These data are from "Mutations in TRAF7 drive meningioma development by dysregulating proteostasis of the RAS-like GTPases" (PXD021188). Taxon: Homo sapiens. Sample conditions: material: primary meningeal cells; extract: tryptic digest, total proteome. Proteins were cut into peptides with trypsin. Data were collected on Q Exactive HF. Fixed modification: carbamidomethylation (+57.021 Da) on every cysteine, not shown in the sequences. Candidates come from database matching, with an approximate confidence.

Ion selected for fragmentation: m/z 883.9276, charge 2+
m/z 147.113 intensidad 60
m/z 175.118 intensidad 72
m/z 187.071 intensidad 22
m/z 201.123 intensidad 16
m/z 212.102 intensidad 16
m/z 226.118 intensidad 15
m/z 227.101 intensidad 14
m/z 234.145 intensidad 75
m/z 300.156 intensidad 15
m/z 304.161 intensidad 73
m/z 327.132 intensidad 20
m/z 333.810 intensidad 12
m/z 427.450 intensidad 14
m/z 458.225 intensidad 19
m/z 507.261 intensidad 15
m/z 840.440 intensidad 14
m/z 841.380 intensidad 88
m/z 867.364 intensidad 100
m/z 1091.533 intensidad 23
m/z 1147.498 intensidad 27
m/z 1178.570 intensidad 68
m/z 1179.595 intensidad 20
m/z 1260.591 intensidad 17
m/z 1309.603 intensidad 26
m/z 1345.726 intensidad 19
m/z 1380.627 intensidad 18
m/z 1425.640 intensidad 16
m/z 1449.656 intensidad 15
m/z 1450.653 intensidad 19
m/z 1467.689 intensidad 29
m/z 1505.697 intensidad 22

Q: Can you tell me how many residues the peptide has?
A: 16 residues.

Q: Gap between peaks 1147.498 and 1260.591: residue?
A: The residue matching the gap of 113.093 is leucine or isoleucine (L/I), residue mass 113.084.

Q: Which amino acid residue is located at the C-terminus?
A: Lysine, symbol K.

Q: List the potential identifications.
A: ADLSAMSAERDLCLSK
Estimated confidence: near certain
Competing matches: none

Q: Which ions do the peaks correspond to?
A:
| m/z | ion |
|---|---|
| 234.15 | y2 |
| 1178.57 | y10 |
| 147.11 | y1 |
| 1467.69 | y13 |
| 1147.50 | b11 |
| 1309.60 | y11 |
| 1091.53 | y9 |
| 187.07 | b2 |
| 458.23 | b5 |
| 1450.65 | y13-NH3 |
| 1260.59 | b12 |
| 201.12 | int. LS |
| 300.16 | b3 |
| 507.26 | y4 |

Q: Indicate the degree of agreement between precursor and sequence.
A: The calculated m/z comes out at 883.9242, for an error of +3.8 ppm.

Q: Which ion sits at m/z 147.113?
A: The signal at m/z 147.113 is annotated y1: the last residue (K), charge 1+.

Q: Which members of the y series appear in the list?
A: y1, y2, y4, y9, y10, y11 and y13.